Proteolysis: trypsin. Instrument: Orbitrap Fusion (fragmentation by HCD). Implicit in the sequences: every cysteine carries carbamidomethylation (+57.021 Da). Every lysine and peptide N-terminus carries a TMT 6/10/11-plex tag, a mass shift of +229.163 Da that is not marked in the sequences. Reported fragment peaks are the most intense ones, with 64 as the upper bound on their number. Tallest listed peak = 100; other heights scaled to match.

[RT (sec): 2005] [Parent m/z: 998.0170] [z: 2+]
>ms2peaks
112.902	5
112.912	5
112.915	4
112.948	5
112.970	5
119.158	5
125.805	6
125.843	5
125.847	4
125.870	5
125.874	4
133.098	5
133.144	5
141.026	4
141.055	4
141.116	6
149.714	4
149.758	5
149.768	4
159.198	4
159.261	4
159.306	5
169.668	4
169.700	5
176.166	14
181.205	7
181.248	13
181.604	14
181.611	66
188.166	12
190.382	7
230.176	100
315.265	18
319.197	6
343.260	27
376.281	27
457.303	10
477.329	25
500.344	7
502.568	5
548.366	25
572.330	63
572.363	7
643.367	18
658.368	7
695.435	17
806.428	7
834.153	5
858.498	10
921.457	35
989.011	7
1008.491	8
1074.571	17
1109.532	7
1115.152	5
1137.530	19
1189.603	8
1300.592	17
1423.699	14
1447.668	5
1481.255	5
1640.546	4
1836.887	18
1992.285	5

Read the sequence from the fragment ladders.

With m/z 998.0170 and charge 2+, the precursor has a neutral mass of 1994.019 Da.

The y series goes from the C-terminus, and its starting value is water plus a proton (19.018):
y1 376.281: +357.263 = K(+229.16)
y2 477.329: +101.048 = T
y3 548.366: +71.037 = A
y4 695.435: +147.069 = F
y5 858.498: +163.063 = Y
y7 1074.571: +216.073 = a gap, perhaps D + T, or E + S
y8 1189.603: +115.032 = D
y10 1423.699: +234.096 = a gap, perhaps A + Y, or F + S, or H + P
Step from the last y ion to MH+: 571.33 = a gap, perhaps R + W, after taking off the terminal +229.16

b series, N-terminal residue first, counted from a proton (1.007):
b1 343.260: +342.253 = L/I with the terminal +229.16
b2 457.303: +114.043 = N
b3 572.330: +115.027 = D
b4 643.367: +71.037 = A
b5 806.428: +163.061 = Y
b6 921.457: +115.029 = D
b7 1008.491: +87.034 = S
b8 1137.530: +129.039 = E
b9 1300.592: +163.062 = Y
b10 1447.668: +147.076 = F
What remains between the final b ion and the whole peptide (MH+, less water)? 529.35 = residues left unassigned

The matching sequence is INDAYDSEYFATK, which has a calculated mass of 1994.004 Da. Caveat: nothing in these steps tells L from I.

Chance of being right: 99%
Labelled peaks: y1 (376.28); y2 (477.33); y3 (548.37); y4 (695.44); y5 (858.50); y7 (1074.57); y8 (1189.60); y10 (1423.70); b1 (343.26); b2 (457.30); b3 (572.33); b4 (643.37); b5 (806.43); b6 (921.46); b7 (1008.49); b8 (1137.53); b9 (1300.59); b10 (1447.67); a1 (315.27); p-H2O++ (989.01)